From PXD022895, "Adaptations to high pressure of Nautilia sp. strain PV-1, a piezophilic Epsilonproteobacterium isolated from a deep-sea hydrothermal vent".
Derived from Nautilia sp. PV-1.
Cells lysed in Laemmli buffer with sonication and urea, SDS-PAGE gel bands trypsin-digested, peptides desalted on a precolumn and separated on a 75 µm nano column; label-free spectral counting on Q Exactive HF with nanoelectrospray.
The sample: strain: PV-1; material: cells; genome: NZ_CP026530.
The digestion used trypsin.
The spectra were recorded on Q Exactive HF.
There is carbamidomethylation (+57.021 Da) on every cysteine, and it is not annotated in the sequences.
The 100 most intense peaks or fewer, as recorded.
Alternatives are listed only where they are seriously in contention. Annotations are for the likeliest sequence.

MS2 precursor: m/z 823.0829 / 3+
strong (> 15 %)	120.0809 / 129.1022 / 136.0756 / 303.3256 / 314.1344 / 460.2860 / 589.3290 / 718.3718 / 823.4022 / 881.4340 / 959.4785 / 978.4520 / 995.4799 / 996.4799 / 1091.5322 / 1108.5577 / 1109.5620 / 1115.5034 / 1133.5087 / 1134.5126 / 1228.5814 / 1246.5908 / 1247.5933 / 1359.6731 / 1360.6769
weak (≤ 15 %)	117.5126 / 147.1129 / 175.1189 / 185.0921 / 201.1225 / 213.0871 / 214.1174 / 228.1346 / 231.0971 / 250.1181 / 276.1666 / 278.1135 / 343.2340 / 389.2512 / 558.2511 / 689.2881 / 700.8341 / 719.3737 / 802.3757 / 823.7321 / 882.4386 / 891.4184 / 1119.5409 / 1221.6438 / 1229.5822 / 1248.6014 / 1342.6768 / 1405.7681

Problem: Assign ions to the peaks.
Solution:
* 175.1189 = y1
* 276.1666 = y2
* 389.2512 = y3
* 460.2860 = y4
* 589.3290 = y5
* 718.3718 = y6
* 881.4340 = y7
* 995.4799 = y8
* 1108.5577 = y9
* 1221.6438 = y10
* 1405.7681 = y12
* 231.0971 = b2
* 1133.5087 = b10
* 1246.5908 = b11
* 1359.6731 = b12
* 978.4520 = y8-NH3
* 1091.5322 = y9-NH3
* 213.0871 = b2-H2O
* 314.1344 = b3-H2O
* 1115.5034 = b10-H2O
* 558.2511 = b10-H2O++
* 1228.5814 = b11-H2O
* 228.1346 = internal-LN
* 250.1181 = internal-NY-CO
* 278.1135 = internal-NY
* 136.0756 = Y immonium
* 719.3737 = y6 M+1
* 882.4386 = y7 M+1
* 996.4799 = y8 M+1
* 1109.5620 = y9 M+1
* 1134.5126 = b10 M+1
* 1229.5822 = b11-H2O M+1
* 1247.5933 = b11 M+1
* 1248.6014 = b11 M+2
* 1360.6769 = b12 M+1

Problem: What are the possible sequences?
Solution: ETTLYTSHEALLLNYEEALTR (prob. 99%)

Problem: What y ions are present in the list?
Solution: y1, y2, y3, y4, y5, y6, y7, y8, y9, y10 and y12.

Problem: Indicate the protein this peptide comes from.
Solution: Phospho-2-dehydro-3-deoxyheptonate aldolase (NAMH_1412, B9L616, Nautilia profundicola), residues 226 to 246.

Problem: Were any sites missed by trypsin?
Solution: No site was missed.